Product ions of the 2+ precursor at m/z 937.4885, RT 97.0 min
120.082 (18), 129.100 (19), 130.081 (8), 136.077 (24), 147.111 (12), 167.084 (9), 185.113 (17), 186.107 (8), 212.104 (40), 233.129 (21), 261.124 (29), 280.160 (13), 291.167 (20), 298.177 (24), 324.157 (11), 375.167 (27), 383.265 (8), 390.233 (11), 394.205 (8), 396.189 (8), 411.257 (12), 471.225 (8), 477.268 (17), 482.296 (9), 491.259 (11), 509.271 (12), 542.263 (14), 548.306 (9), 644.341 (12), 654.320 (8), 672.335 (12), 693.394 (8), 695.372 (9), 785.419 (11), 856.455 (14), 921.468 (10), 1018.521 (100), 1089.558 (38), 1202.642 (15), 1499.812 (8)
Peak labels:
| m/z | ion |
|---|---|
| 120.082 | imm F |
| 136.077 | imm Y |
| 147.111 | y1 |
| 212.104 | internal PN |
| 233.129 | a2 |
| 261.124 | b2 |
| 291.167 | y3 |
| 298.177 | internal PSL |
| 324.157 | internal PPE |
| 375.167 | b3 |
| 390.233 | y4 |
| 396.189 | internal PNPS |
| 411.257 | internal PSLI |
| 471.225 | internal PPEF |
| 477.268 | y5 |
| 482.296 | internal PSLIA |
| 509.271 | internal PNPSL |
| 542.263 | internal PPEFA |
| 548.306 | y6 |
| 644.341 | a6 |
| 654.320 | b6-H2O |
| 672.335 | b6 |
| 695.372 | y7 |
| 785.419 | b7 |
| 856.455 | b8 |
| 921.468 | y9 |
| 1018.521 | y10 |
| 1089.558 | y11 |
| 1202.642 | y12 |
| 1499.812 | y15 |
Match: YPNPSLIAPPEFASVGSK, probability 0.99
Monoisotopic mass: 1872.9622 Da; Precursor mass error: +0.2 ppm; Cleavages seen: 12 of 17; Neutral mass: 1872.962 Da

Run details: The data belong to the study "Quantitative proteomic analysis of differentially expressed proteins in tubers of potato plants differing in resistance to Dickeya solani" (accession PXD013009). Sample species: Solanum tuberosum. The sample: material: tuber tissue. Proteins were cut into peptides with trypsin. Source instrument: Q Exactive.